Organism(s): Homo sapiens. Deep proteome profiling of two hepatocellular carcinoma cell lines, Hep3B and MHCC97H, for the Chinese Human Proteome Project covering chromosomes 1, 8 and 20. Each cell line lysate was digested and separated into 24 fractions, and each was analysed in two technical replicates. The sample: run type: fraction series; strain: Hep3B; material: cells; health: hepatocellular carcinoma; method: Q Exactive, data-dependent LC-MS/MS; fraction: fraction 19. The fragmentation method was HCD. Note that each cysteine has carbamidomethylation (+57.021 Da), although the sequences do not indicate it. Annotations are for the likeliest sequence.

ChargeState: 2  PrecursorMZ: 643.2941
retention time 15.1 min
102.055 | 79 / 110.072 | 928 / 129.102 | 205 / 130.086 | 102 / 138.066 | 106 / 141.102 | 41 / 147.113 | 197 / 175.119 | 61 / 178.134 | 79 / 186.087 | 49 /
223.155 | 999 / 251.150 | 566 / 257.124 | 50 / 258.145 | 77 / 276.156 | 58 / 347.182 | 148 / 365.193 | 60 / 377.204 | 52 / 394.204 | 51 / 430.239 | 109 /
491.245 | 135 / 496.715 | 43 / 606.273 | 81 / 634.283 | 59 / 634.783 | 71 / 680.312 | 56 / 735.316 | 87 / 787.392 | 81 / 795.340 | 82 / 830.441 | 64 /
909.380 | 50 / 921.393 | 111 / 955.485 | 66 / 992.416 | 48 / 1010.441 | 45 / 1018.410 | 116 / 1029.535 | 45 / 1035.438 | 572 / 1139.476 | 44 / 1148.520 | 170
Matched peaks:
mz,ion
147.113,y1
276.156,y2
377.204,y3
491.245,y4
606.273,y5
735.316,y6
921.393,y7
1035.438,y8
1148.520,y9
251.150,b2
365.193,b3
680.312,b5
795.340,b6
909.380,b7
1010.441,b8
1139.476,b9
129.102,y1-H2O
130.086,y1-NH3
258.145,y2-H2O
1018.410,y8-NH3
347.182,b3-H2O
992.416,b8-H2O
496.715,b8-H2O 2+
223.155,a2
634.283,p-H2O 2+
634.783,p-NH3 2+
102.055,E immonium
110.072,H immonium
Ranking:
* HINWEDNTEK 0.99
Modifications: none | Error: +0.1 ppm | Cleavages seen: 9 of 9 | From protein: Histone chaperone ASF1A (ASF1A, Q9Y294)